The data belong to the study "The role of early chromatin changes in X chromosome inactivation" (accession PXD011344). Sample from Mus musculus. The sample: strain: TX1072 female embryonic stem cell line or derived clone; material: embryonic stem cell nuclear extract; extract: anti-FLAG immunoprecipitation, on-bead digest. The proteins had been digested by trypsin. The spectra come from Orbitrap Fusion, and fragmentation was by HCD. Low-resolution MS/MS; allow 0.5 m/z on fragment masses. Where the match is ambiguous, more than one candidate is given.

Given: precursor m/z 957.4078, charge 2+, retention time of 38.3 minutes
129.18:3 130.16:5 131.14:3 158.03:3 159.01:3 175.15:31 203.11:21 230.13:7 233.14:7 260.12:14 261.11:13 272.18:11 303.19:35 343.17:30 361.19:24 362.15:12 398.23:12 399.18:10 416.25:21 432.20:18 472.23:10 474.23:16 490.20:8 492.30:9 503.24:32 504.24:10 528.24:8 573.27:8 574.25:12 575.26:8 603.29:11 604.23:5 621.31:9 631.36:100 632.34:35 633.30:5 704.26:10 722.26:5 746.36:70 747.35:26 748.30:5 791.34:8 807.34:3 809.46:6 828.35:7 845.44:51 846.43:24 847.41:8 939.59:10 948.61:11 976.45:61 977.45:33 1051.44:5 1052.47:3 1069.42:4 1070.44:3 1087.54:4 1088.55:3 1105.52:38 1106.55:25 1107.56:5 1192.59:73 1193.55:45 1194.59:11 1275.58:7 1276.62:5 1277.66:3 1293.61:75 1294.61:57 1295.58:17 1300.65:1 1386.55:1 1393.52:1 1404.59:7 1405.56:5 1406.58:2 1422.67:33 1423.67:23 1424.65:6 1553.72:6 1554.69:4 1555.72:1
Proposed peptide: MKTETESHSNMRCTCR - 0.90; alternatively MAGTMETSEMVNGAAEQR at M+1 - 0.05
Molecular formula: C72H124N26O27S4
Cleavages seen: 5 of 15
From protein: Pericentriolar material 1 protein (Pcm1, Q9R0L6)
Location: 1528-1543
Protein's organism: Mus musculus
Precursor neutral mass: 1912.801 Da
Fragment annotation under the best match: 175.15 [y(1)], 1553.72 [y(13)], 260.12 [b(2)], 361.19 [b(3)], 490.20 [b(4)], 807.34 [b(7)], 158.03 [y(1)-NH3], 621.31 [y(5)-NH3], 343.17 [b(3)-H2O], 472.23 [b(4)-H2O], 573.27 [b(5)-H2O], 574.25 [b(5)-NH3], 1404.59 [a(12)], 948.61 [prec-H2O 2+], 1554.69 [y(13) iso1]